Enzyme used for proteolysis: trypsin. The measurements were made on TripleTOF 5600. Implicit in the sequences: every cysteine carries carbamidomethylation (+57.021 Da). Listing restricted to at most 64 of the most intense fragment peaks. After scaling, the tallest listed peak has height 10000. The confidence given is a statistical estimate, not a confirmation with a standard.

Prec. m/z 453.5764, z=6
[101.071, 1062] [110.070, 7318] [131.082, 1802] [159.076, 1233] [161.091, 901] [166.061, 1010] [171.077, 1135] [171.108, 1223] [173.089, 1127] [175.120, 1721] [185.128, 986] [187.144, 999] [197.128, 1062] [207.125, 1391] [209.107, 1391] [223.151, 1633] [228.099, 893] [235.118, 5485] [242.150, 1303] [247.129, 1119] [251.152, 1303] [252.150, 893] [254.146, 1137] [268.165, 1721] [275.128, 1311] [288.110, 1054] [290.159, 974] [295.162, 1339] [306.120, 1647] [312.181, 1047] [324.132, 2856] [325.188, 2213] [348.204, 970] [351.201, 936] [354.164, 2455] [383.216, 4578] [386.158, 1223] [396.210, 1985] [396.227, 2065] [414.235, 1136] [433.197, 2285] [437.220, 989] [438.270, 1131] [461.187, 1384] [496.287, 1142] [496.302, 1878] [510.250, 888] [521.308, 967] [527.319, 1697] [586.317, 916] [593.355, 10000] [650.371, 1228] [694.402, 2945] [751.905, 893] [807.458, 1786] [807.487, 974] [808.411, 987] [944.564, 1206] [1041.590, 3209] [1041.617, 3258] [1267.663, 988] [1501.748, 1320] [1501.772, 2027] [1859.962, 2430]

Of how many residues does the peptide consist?
27 residues in total.

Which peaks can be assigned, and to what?
175.120 [y1 +R]; 312.181 [y2 +H]; 383.216 [y3 +A]; 496.302 [y4 +L]; 593.355 [y5 +P]; 694.402 [y6 +T]; 807.487 [y7 +L]; 944.564 [y8 +H]; 1041.590 [y9 +P]; 521.308 [y9²⁺]; 1501.772 [y13]; 1859.962 [y17]; 242.150 [b3 +IGA]; 527.319 [b6 +LTA]; 438.270 [b5-H2O]; 131.082 [internal SA-CO]; 159.076 [internal SA]; 173.089 [internal TA]; 185.128 [internal AL]; 207.125 [internal HP-CO]; 209.107 [internal AH]; 235.118 [internal HP]; 247.129 [internal HH-CO]; 251.152 [internal HL]; 275.128 [internal HH]; 306.120 [internal GEH-H2O]; 324.132 [internal GEH]; 348.204 [internal PHL]; 437.220 [internal LGEH]; 461.187 [internal GEHH]; 110.070 [imm. H]

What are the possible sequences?
IGALTAATSAGSTLGEHHPHLTPLAHR [very strong]

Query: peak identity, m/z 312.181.
The m/z 312.181 peak is y2, meaning the last 2 residues (HR), charge 1+.

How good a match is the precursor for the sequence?
The deviation from the calculated m/z of 453.5774 is -2.1 ppm.

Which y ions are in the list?
y1, y2, y3, y4, y5, y6, y7, y8, y9, y13 and y17.

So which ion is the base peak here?
The signal at m/z 593.355 corresponds to y5, namely the last 5 residues (PLAHR), charge 1+.